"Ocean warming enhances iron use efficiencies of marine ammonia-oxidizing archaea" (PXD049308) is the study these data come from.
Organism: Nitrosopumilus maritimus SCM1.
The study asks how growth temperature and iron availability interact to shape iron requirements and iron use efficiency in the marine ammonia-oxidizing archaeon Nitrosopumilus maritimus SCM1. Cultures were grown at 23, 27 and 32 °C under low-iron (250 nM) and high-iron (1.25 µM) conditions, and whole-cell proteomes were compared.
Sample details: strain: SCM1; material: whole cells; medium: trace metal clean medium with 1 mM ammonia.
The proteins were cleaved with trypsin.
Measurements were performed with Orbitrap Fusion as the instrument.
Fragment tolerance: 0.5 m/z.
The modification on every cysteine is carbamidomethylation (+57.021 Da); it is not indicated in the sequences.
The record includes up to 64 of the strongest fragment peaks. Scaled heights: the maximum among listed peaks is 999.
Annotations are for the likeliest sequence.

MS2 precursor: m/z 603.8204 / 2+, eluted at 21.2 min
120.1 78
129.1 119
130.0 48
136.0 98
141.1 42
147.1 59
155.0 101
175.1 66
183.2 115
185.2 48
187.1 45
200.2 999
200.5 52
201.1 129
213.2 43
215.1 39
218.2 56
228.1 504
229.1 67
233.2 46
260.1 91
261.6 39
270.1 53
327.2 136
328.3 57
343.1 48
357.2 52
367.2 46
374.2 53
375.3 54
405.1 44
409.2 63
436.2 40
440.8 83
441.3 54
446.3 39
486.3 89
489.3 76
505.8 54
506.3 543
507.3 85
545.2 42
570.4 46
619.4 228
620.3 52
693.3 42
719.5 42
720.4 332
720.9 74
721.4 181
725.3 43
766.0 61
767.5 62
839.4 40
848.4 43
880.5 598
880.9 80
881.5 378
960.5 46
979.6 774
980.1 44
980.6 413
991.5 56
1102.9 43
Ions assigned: 136.0 Y immonium, 175.1 y1, 200.2 a2, 228.1 b2, 327.2 b3, 409.2 y3, 440.8 y7^2, 489.3 y4-NH3, 506.3 y4, 507.3 y4 iso1, 570.4 b5-H2O, 619.4 y5, 620.3 y5 iso1, 720.4 y6, 880.5 y7, 979.6 y8
ID: NIVCTIPAYR
Certainty: 0.99
PTMs: only the fixed ones
Bond coverage: 7 of 9
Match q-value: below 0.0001
Taxon: Nitrosopumilus maritimus
Observed mass: 1205.626 Da
Order taken from the database: N1-I2, A8-Y9